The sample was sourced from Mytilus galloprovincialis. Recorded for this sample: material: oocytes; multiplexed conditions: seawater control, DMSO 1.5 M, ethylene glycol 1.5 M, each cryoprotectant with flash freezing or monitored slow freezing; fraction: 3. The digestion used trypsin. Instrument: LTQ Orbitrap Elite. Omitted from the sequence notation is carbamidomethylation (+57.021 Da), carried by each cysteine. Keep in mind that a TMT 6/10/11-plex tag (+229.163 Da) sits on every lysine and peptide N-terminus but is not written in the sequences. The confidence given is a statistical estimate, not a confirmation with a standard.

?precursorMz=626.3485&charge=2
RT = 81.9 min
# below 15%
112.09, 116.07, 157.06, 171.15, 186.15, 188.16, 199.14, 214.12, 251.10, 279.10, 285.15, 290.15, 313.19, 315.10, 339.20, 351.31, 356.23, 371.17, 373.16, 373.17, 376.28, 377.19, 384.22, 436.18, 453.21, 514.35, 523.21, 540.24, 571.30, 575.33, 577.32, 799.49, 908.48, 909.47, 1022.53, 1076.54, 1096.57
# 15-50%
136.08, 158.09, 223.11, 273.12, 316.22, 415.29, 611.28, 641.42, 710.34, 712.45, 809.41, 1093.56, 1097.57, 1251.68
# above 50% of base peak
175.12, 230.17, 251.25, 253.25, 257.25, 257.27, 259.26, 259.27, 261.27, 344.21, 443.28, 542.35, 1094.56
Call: ILQGASYDR 0.98
Modified residues: only the fixed ones
Monoisotopic mass: 1250.6822 Da
Bonds covered: 5 of 8
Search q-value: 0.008
From protein: Multifunctional protein CAD (MGAL_10B027327, A0A8B6FPV1)
Taxon: Mytilus galloprovincialis
Measured neutral mass: 1250.682 Da
Assignments:
mz,ion
112.09,Imm-R-NH3
136.08,Imm-Y
158.09,y1-NH3
175.12,y1
230.17,intact tag
273.12,y2-NH3
290.15,y2
436.18,y3-NH3
453.21,y3
523.21,y4-NH3
540.24,y4
611.28,y5
641.42,b4
712.45,b5
799.49,b6
1251.68,precursor